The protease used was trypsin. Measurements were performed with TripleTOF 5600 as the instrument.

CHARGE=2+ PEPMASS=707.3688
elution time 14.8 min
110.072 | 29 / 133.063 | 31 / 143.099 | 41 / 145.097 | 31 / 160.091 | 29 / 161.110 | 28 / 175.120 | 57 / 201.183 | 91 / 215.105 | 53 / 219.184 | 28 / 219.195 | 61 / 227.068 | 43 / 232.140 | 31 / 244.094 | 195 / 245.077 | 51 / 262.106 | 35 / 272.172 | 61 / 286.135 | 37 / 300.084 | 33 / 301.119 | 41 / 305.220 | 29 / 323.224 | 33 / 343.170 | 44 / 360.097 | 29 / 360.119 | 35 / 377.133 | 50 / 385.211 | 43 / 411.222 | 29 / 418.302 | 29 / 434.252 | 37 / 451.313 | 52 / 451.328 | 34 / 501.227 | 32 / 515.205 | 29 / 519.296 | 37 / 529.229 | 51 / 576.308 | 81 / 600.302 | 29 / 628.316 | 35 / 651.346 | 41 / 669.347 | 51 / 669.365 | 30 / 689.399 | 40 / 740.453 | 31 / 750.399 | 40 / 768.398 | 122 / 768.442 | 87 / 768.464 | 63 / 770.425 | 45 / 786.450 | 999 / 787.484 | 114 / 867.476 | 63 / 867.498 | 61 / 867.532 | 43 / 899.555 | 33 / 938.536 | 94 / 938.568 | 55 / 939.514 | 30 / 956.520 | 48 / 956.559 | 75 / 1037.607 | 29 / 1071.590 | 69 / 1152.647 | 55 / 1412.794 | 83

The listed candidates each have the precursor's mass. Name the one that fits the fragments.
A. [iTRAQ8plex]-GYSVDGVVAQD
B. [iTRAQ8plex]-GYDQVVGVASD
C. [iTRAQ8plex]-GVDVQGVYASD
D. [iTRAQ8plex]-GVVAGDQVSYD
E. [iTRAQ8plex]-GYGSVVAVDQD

E, i.e. [iTRAQ8plex]-GYGSVVAVDQD. b and y ions with a match: 1 for A, 1 for B, 0 for C, 0 for D and 6 for E.

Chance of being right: 0.99
Labelled peaks: y2+ 262.106, y3+ 377.133, b4+ 669.347, b6+ 867.498, b7+ 938.536, b8+ 1037.607, b9+ 1152.647, y2-H2O+ 244.094, y2-NH3+ 245.077, y5-H2O+ 529.229, b4-H2O+ 651.346